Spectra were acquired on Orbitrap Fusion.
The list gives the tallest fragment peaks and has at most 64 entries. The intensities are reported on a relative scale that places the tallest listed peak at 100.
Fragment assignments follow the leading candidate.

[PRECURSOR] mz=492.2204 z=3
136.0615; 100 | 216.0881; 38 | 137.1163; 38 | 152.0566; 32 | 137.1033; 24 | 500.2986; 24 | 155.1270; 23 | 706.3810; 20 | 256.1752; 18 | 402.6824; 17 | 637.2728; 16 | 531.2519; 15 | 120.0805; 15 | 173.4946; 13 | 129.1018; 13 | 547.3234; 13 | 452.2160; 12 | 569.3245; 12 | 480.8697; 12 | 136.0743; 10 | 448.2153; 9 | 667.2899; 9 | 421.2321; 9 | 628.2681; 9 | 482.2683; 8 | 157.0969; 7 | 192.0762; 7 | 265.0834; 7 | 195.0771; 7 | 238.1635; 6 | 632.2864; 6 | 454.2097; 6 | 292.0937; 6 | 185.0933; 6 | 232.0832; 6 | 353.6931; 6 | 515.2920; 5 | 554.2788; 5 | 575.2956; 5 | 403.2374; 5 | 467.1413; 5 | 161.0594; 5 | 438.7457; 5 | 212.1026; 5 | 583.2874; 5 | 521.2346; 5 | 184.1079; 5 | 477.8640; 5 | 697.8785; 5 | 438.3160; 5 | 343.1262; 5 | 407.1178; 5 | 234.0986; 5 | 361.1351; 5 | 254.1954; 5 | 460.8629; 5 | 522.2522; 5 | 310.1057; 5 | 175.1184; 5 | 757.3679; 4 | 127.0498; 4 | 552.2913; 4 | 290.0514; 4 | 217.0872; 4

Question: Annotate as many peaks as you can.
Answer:
ion	m/z
y1	155.13
y2	256.18
y3	403.24
y4	500.30
y5	667.29
y6^2	402.68
y7^2	452.22
y9^2	531.25
y11^2	632.29
y12^3	454.21
b2	212.10
y1-H2O	137.12
y2-H2O	238.16
y2-NH3^2	120.08
y5-H3PO4	569.32
y6-H3PO4	706.38
y6-H3PO4^2	353.69
y8-H3PO4^2	438.75
y9-H2O^2	522.25
y11-H3PO4^2	583.29
b2-NH3	195.08
a2	184.11
internal SDSA	361.14

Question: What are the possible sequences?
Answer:
1. NPSDSAVHS[+79.9663]PFTK[+8.0142] (confidence 99%)